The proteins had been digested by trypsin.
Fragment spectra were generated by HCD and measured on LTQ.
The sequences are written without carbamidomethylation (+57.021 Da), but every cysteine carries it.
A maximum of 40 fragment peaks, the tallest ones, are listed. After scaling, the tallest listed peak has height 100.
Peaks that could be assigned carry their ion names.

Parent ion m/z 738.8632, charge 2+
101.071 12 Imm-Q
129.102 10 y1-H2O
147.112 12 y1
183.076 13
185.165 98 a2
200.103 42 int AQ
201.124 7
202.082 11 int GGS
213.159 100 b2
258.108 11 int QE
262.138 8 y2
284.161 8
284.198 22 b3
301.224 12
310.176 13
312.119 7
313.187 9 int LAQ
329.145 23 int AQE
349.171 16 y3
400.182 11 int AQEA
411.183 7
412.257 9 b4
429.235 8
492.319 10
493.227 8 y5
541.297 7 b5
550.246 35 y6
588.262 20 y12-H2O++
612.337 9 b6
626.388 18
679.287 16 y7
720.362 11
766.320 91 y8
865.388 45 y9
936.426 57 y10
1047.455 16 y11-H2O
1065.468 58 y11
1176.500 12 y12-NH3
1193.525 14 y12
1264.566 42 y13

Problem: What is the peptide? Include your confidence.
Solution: VLAQEAVSEGGSSDK, probability 99%

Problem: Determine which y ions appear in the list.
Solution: y1, y2, y3, y5, y6, y7, y8, y9, y10, y11, y12 and y13.